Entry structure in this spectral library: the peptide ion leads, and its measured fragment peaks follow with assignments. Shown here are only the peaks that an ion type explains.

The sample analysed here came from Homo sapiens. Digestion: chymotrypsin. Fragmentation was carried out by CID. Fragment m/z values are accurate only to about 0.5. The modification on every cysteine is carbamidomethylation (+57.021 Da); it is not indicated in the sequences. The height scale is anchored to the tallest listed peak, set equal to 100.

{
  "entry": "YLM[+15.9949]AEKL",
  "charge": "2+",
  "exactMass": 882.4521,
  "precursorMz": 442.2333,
  "moz": [132.12,249.22,260.23,277.20,389.23,424.39,433.49,460.25,607.33,608.28,624.31,720.40,752.37],
  "intensity": [4,52,8,24,6,25,60,23,100,19,19,8,12],
  "assignment": ["y1+","a2+","y2+","b2+","y3+","b3+","precursor-H2O++","y4+","y5+","y5+ isotope","b5+","y6+","b6+"]
}
Estimated confidence: near certain

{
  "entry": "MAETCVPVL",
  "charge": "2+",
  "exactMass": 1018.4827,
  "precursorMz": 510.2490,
  "moz": [231.26,328.28,332.22,427.33,428.34,433.28,501.37,575.23,593.23,594.25,674.29,688.42,692.28,693.19,789.33,790.34,888.40],
  "intensity": [2,81,3,14,2,2,17,1,12,2,7,4,100,22,9,2,61],
  "assignment": ["y2+","y3+","b3+","y4+","y4+ isotope","b4+","precursor-H2O++","b5-H2O+","b5+","b5+ isotope","b6-H2O+","y6+","b6+","b6+ isotope","b7+","b7+ isotope","y8+ or b8+"]
}
Estimated confidence: very likely